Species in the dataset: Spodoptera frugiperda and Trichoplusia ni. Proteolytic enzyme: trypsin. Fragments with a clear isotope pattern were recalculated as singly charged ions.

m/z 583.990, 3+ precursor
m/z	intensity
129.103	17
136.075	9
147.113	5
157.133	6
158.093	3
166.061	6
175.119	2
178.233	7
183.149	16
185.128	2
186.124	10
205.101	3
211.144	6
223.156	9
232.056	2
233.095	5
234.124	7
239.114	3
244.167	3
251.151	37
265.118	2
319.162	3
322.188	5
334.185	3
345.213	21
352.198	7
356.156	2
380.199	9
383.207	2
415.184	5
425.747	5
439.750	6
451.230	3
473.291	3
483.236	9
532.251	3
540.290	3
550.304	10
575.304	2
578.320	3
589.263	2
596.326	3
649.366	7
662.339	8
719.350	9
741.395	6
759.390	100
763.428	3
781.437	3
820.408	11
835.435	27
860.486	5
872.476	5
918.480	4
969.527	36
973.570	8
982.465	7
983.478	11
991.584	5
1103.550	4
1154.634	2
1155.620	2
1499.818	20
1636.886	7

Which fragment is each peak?
759.390 y7
251.151 b2
969.527 y9
345.213 y3
1499.818 y14
129.103 y1-H2O
183.149 internal PI-CO
186.124 internal GK
380.199 y7++
223.156 a2
483.236 b4
973.570 b9-H2O
662.339 y6
352.198 b3
1636.886 y15
211.144 internal PI
439.750 b8++
233.095 internal TM
872.476 y8
147.113 y1
991.584 b9
860.486 b8-H2O
415.184 internal PSTE
596.326 b5
781.437 b7
763.428 b7-H2O
205.101 internal TM-CO
578.320 parent-NH3+++
334.185 b3-H2O
239.114 internal HT
575.304 y5
1154.634 y11

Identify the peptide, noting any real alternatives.
LHTMLGKPIPSTEPTK (99%)

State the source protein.
Zinc finger RNA-binding protein isoform X1 (LOC118273929, A0A9R0ENL4, Spodoptera frugiperda), residues 327 to 342 (not unique: other genes encoding it, 2).

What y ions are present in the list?
y1, y3, y5, y6, y7, y8, y9, y11, y14 and y15.

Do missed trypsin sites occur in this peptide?
It has none.

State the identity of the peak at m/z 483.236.
The peak at m/z 483.236 is assigned to b4, which represents the first 4 residues (LHTM), charge 1+.